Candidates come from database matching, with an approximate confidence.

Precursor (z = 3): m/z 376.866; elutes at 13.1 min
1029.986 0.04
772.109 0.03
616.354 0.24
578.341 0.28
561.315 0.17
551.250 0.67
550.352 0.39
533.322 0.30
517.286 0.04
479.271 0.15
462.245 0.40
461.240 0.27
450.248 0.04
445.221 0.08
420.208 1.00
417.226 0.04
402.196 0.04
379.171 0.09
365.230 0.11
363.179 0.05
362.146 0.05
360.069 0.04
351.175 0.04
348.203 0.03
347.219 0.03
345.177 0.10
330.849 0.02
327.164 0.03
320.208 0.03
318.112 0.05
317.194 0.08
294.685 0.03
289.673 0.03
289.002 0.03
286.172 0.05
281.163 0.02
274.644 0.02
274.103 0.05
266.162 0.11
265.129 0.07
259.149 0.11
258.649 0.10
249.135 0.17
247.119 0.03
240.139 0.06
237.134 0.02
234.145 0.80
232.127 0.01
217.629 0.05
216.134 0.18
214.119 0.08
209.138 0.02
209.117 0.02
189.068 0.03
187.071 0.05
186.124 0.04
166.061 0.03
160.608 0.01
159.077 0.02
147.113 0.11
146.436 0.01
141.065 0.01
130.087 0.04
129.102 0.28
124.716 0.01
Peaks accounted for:
* 147.11 = y1
* 234.15 = y2
* 420.21 = y4
* 551.25 = y5
* 266.16 = b2
* 365.23 = b3
* 479.27 = b4
* 240.14 = b4^2
* 578.34 = b5
* 289.67 = b5^2
* 129.10 = y1-H2O
* 130.09 = y1-NH3
* 216.13 = y2-H2O
* 345.18 = y3-H2O
* 402.20 = y4-H2O
* 249.14 = b2-NH3
* 347.22 = b3-H2O
* 348.20 = b3-NH3
* 462.25 = b4-NH3
* 561.32 = b5-NH3
* 281.16 = b5-NH3^2
* 159.08 = int GE-CO
* 186.12 = int VN-CO
* 187.07 = int GE
* 189.07 = int MG
* 209.14 = int HV-CO
* 214.12 = int VN
* 237.13 = int HV
* 274.10 = int GES
* 318.11 = int MGE
* 351.18 = int HVN
* 450.25 = int HVNV
Peptide call: KHVNVMGESK - 0.99
Calculated monoisotopic mass: 1127.5757 Da
Bonds covered: 7 of 9
Protein match: Mature parasite-infected erythrocyte surface antigen (PF3D7_0500800, Q8I492)
Residues: 199-208
Order not fixed by the main ion series: K1-H2, G7-E8

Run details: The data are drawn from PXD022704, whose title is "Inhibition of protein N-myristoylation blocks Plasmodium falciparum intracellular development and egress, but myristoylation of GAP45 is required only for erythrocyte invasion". Source organism: Plasmodium falciparum 3D7. The sample: strain: 3D7; material: schizont-stage parasites (saponin-lysed infected erythrocytes); treatment: vehicle (DMSO); time: 11 hours labelling, 34 to 45 hours post-invasion; medium: RPMI 1640 with Albumax II; extract: YnMyr-labelled proteins, neutravidin enriched. Protein cleavage by trypsin. Recorded on Q Exactive.